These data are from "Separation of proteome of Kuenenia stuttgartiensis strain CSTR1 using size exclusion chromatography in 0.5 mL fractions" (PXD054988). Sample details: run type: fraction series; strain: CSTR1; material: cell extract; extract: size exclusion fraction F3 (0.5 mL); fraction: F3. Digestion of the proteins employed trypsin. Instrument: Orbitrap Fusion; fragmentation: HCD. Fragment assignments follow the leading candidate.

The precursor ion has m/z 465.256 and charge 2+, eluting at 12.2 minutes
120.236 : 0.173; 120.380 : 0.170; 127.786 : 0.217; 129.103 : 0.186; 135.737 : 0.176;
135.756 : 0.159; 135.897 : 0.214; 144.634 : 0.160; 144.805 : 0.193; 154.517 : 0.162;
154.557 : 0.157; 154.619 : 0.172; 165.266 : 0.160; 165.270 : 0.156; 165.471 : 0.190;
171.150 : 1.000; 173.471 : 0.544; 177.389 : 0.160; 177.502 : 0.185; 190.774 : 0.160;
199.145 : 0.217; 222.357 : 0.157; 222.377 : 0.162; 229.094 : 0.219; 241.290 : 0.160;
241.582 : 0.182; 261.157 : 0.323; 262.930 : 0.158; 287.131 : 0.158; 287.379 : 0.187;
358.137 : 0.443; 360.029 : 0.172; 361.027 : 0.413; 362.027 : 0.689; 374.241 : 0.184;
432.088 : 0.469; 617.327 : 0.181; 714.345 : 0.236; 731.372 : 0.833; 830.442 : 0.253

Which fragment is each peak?
129.103,y1-H2O
171.150,a2
199.145,b2
261.157,y2
358.137,internal NNE
374.241,y3
617.327,y5
714.345,y6-NH3
731.372,y6
830.442,y7

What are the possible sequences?
* VVNNEINK, probability 99%